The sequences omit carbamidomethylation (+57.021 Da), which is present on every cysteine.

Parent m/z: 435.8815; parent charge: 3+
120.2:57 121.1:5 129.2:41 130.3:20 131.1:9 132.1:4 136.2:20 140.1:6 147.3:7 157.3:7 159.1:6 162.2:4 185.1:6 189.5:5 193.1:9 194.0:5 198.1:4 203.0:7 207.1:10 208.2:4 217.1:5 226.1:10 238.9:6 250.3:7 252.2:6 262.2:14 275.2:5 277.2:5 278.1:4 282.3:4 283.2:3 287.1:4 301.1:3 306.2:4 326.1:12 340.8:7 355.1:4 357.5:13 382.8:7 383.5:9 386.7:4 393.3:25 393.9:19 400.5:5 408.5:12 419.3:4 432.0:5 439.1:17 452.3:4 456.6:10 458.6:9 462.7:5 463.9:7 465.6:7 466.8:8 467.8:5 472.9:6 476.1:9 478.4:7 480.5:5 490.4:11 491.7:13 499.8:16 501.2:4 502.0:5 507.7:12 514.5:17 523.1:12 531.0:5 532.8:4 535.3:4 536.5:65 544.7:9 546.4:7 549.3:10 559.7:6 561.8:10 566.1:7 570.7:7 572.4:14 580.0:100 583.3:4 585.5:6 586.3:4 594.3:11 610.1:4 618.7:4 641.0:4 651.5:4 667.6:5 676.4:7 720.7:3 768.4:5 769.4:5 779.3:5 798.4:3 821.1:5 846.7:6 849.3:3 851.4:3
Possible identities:
- AFGDVTQPDLDK 60%
- something else 40%
Precursor neutral mass: 1304.623 Da
What each peak is: 120.2 imm F; 129.2 y1-H2O; 147.3 y1; 262.2 y2; 458.6 y8(2+); 490.4 y4 or b5; 523.1 b10(2+); 544.7 y10(2+); 580.0 b11(2+)

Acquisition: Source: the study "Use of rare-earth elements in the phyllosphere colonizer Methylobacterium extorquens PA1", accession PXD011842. The sample is from Methylorubrum extorquens PA1. The digestion used trypsin. The instrument was Orbitrap Fusion, and the fragmentation method was HCD. Expect fragment mass errors of up to 0.5 m/z.